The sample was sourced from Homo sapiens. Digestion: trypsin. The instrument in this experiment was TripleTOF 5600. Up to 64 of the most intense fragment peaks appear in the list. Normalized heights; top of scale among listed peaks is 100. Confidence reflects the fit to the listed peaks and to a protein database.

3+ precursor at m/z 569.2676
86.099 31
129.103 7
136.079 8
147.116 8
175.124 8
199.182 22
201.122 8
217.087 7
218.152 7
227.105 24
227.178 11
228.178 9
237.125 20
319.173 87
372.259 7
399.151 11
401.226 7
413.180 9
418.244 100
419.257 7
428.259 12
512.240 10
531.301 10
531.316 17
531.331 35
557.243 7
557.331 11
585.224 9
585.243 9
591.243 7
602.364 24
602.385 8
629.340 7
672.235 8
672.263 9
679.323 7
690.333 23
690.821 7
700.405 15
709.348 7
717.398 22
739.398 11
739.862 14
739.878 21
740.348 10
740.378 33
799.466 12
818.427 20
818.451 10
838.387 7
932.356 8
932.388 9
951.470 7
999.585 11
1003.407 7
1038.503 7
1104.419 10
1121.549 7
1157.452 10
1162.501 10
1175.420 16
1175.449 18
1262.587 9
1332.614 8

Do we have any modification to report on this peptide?
Modifications to report: none.

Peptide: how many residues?
16 residues long.

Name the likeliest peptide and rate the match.
1) GDPEWSSETDALVGSR (prob. 90%)

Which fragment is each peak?
319.173 = y3; 418.244 = y4; 531.331 = y5; 602.364 = y6; 717.398 = y7; 818.427 = y8; 1121.549 = y11; 399.151 = b4; 585.224 = b5; 672.263 = b6; 1104.419 = b10; 1175.449 = b11; 1157.452 = b11-H2O; 413.180 = internal-PEW

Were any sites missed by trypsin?
Missed sites: 0.

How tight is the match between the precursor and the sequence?
Against the calculated m/z of 569.2603, the error is +12.8 ppm.